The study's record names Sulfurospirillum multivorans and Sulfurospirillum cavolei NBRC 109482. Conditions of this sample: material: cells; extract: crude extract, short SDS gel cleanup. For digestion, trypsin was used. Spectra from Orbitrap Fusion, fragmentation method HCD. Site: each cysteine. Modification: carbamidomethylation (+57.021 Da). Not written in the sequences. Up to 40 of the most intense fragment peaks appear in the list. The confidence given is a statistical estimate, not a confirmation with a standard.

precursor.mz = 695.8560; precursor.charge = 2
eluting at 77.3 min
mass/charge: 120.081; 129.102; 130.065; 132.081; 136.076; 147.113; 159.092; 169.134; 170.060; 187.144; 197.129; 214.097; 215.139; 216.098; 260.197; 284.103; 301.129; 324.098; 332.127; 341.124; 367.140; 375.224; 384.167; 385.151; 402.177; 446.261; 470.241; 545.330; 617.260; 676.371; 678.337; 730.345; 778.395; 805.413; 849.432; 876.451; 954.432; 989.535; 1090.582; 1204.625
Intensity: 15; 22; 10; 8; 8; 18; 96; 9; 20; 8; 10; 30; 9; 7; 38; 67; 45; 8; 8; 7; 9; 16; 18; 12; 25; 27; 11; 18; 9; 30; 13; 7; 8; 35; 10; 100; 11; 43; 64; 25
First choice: WNTLAEMVADLK [confident, 99%]
PTMs: none | Molecular formula: C62H99N15O19S | Theoretical neutral mass: 1389.6962 Da | Precursor mass error: +0.9 ppm | Share of listed intensity explained: 79% | Bond coverage: 11 of 11 | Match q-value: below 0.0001 | Protein match: Tricarboxylate transport protein TctC (SMUL_2356, A0AA86AQ45) | Position in protein: 136-147 | Taxon: Sulfurospirillum multivorans
Peak assignments:
147.113  y1+
260.197  y2+
375.224  y3+
446.261  y4+
545.330  y5+
676.371  y6+
805.413  y7+
876.451  y8+
989.535  y9+
1090.582  y10+
1204.625  y11+
301.129  b2+
402.177  b3+
129.102  y1-H2O+
284.103  b2-NH3+
384.167  b3-H2O+
385.151  b3-NH3+
187.144  internal TL-CO
197.129  internal TL-H2O
215.139  internal TL
216.098  internal NT
332.127  internal AEM
159.092  Imm-W